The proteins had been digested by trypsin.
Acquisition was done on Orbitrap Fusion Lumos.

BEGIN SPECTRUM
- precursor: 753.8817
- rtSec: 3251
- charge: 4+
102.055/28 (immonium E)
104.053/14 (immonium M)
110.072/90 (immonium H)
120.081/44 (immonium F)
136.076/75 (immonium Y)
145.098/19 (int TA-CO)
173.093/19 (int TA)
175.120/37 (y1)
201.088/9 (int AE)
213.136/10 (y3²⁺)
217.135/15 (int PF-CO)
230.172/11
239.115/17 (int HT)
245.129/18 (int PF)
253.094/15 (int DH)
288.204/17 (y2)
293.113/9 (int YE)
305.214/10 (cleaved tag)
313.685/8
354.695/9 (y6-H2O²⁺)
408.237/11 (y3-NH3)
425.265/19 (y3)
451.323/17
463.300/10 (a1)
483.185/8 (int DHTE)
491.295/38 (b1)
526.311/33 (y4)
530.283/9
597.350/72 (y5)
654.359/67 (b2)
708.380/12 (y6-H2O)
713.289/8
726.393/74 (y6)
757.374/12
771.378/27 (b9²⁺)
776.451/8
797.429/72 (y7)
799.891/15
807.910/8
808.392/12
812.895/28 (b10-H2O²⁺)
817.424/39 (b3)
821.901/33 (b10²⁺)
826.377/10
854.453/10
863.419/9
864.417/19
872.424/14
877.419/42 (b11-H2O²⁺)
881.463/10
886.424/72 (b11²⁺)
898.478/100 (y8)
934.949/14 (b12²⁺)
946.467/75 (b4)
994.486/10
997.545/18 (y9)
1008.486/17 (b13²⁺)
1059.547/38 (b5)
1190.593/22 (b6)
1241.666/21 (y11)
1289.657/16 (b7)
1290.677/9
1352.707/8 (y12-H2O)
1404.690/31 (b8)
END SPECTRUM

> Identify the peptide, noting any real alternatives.
[TMTpro]-WYYELMVDHTEPFVTAEATHLR
Confidence in the match: very high, 99%
Alternatives: n/a

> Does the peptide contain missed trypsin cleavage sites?
No.

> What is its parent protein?
Ryanodine receptor 2 (Ryr2, E9Q401), residues 673 to 694.

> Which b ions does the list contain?
b1, b2, b3, b4, b5, b6, b7, b8, b9, b10, b11, b12 and b13.